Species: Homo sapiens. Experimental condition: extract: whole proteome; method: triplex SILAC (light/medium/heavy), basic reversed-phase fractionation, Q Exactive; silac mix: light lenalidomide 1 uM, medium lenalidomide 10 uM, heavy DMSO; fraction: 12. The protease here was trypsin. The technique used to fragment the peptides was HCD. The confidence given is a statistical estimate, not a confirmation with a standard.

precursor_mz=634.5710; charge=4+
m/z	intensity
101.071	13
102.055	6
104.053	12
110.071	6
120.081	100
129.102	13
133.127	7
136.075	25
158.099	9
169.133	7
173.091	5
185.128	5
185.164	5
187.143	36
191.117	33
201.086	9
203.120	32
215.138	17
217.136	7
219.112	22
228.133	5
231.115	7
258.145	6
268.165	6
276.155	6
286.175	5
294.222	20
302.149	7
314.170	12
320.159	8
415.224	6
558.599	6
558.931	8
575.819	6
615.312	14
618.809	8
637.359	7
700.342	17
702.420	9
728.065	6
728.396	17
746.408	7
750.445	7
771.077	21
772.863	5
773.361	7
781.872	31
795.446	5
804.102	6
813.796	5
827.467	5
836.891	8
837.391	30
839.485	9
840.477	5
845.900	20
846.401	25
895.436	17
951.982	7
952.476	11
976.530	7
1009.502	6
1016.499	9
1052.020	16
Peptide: FATLAELVQYYMEHHGQLKEK 0.99
Elemental formula: C116H175N29O33S; Monoisotopic mass: 2534.2628 Da; Precursor mass error: -3.1 ppm; Cleavages seen: 13 of 20; Taxon: Homo sapiens; Observed mass: 2534.255 Da; Residues the ladder does not order: F1-A2, M12-E13, G16-K19, E20-K21
Ions assigned:
m/z 276.155: y2
m/z 702.420: y6
m/z 976.530: y8
m/z 618.809: y10^2
m/z 700.342: y11^2
m/z 781.872: y12^2
m/z 845.900: y13^2
m/z 895.436: y14^2
m/z 951.982: y15^2
m/z 1016.499: y16^2
m/z 1052.020: y17^2
m/z 219.112: b2
m/z 320.159: b3
m/z 746.408: b7
m/z 129.102: y1-H2O
m/z 258.145: y2-H2O
m/z 772.863: y12-H2O^2
m/z 773.361: y12-NH3^2
m/z 836.891: y13-H2O^2
m/z 837.391: y13-NH3^2
m/z 302.149: b3-H2O
m/z 615.312: b6-H2O
m/z 728.396: b7-H2O
m/z 827.467: b8-H2O
m/z 191.117: a2
m/z 173.091: AT internal
m/z 185.128: LA internal
m/z 187.143: TL-CO internal
m/z 201.086: AE internal
m/z 215.138: TL internal
m/z 228.133: VQ internal
m/z 268.165: ATL-H2O internal
m/z 286.175: ATL internal
m/z 314.170: LAE internal
m/z 101.071: imm Q
m/z 102.055: imm E
m/z 104.053: imm M
m/z 110.071: imm H
m/z 120.081: imm F
m/z 136.075: imm Y
m/z 846.401: y13^2+i
m/z 952.476: y15^2+i